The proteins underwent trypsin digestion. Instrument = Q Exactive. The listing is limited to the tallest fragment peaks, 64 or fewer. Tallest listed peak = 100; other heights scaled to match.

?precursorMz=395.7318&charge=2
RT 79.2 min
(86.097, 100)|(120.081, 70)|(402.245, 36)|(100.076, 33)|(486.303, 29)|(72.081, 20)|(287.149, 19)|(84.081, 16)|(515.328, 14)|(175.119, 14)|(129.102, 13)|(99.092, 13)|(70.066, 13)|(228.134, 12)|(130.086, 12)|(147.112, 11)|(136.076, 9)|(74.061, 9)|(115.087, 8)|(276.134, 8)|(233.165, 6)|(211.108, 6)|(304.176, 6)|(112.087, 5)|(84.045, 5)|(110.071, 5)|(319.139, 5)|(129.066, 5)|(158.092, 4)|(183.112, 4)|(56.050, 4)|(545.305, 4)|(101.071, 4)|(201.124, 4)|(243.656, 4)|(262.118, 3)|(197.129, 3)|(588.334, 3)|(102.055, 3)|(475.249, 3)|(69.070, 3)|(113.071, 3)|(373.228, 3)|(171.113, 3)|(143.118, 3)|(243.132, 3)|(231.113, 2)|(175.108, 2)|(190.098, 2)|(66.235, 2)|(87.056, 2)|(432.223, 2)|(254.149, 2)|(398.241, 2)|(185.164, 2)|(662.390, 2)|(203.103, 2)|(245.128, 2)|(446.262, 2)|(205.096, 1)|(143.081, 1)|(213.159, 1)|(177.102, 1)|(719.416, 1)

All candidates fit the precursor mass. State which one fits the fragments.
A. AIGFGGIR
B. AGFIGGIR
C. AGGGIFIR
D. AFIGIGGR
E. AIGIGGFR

B, which is AGFIGGIR. Looking at matched b and y ions, we get 3 for A, 7 for B, 4 for C, 3 for D and 2 for E.

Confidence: secure, 99%
Fragment annotation: L/I immonium = 86.097, a2+ = 101.071, R-NH3 immonium = 112.087, F immonium = 120.081, b2+ = 129.066, int(IG-CO) = 143.118, y1-NH3+ = 158.092, int(IG) = 171.113, y1+ = 175.119, int(GF-CO) = 177.102, int(GF) = 205.096, int(IGG) = 228.134, b3+ = 276.134, y4+ = 402.245, y5+ = 515.328, y6+ = 662.390, y7+ = 719.416